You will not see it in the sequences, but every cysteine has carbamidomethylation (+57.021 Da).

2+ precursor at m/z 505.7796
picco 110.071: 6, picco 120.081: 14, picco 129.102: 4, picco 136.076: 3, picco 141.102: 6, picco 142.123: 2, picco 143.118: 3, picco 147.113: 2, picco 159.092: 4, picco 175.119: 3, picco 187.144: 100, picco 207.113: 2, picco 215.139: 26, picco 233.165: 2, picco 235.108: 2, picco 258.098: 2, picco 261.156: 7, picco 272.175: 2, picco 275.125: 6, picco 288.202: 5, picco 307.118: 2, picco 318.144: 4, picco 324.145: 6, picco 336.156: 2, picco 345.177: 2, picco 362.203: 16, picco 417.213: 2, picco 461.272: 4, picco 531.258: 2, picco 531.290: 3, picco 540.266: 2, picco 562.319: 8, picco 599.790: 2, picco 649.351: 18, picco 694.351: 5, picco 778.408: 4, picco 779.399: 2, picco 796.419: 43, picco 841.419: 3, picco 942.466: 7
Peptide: TLFSTVTNK, 99%
Modifications: none | Mass error: +0.2 ppm | Protein: UDP-glucose 6-dehydrogenase (A0A0F7SRR8) | Protein positions: 326-334 | Species: Phaffia rhodozyma | Neutral mass: 1009.545 Da | Order not shown by the fragments: T1-L2
Peak identities: 147.11 is y1 | 261.16 is y2 | 461.27 is y4 | 562.32 is y5 | 796.42 is y7 | 215.14 is b2 | 362.20 is b3 | 649.35 is b6 | 129.10 is y1-H2O | 345.18 is y3-NH3 | 778.41 is y7-H2O | 779.40 is y7-NH3 | 187.14 is a2 | 207.11 is int. FS-CO | 235.11 is int. FS | 318.14 is int. FST-H2O | 336.16 is int. FST | 120.08 is Imm-F

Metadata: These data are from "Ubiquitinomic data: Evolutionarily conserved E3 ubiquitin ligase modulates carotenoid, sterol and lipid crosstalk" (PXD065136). Origin (species): Phaffia rhodozyma. Sample details: strain: CBS 6938; material: cells; time: 12 h culture; extract: K-ε-GG ubiquitin remnant peptide enrichment. Cleavage enzyme: trypsin. Instrument and fragmentation method: Q Exactive HF-X, HCD.